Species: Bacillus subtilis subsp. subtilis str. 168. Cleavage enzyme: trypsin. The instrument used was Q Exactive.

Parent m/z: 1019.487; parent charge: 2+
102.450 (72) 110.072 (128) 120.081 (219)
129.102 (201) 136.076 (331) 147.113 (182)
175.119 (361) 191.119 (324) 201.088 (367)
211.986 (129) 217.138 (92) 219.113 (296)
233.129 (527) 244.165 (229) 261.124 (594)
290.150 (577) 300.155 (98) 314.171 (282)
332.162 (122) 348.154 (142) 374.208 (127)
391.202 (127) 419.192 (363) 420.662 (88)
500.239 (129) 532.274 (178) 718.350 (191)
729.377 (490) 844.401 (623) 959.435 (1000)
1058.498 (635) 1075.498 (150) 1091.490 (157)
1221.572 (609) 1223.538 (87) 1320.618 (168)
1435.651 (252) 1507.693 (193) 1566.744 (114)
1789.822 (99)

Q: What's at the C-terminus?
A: Arginine, R.

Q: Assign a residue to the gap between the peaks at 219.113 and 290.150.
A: Gap: 71.037 | Match: alanine (A) | Residue mass: 71.037

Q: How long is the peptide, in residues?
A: Residues: 19.

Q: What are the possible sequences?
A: AFAELADVYVN[Deamidated]DAFGAAHR
Conf.: 0.99

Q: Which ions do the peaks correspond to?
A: 110.072 -> immonium H, 120.081 -> immonium F, 136.076 -> immonium Y, 175.119 -> y1, 191.119 -> a2, 201.088 -> internal-AE, 219.113 -> b2, 290.150 -> b3, 300.155 -> internal-LAD, 314.171 -> internal-AEL, 348.154 -> internal-FAE, 419.192 -> b4, 532.274 -> b5, 718.350 -> b7, 729.377 -> y7, 844.401 -> y8, 959.435 -> y9, 1058.498 -> y10, 1221.572 -> y11, 1320.618 -> y12, 1435.651 -> y13

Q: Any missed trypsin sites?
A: No missed cleavages.